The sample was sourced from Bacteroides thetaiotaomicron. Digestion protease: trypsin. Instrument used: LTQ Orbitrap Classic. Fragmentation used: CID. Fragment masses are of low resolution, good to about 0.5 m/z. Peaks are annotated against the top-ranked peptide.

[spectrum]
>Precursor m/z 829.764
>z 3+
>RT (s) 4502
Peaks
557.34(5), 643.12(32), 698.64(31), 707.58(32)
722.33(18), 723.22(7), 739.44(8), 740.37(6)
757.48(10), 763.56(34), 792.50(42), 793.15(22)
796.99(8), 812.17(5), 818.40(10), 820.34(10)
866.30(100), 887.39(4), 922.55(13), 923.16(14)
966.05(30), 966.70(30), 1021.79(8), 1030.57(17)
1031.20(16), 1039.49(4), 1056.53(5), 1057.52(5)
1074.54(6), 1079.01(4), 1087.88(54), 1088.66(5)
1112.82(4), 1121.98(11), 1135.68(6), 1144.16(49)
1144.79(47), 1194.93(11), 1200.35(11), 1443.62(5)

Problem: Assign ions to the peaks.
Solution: 557.34 b5; 643.12 y11++; 707.58 y12++; 739.44 b7-H2O; 757.48 b7; 792.50 y14++; 796.99 y21+++; 866.30 y15++; 887.39 b8-NH3; 922.55 y16++; 966.05 y17++; 1030.57 y18++; 1057.52 b10-NH3; 1074.54 b10; 1087.88 y19++; 1121.98 b20++; 1144.16 y20++; 1194.93 y21++

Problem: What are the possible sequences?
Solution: VTLNESIFGIEPNDHAIYLDVK (prob. 0.99)

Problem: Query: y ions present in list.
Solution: y11, y12, y14, y15, y16, y17, y18, y19, y20 and y21.

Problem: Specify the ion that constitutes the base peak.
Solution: The annotation at m/z 866.30 is y15++, which stands for the last 15 residues (FGIEPNDHAIYLDVK), charge 2+.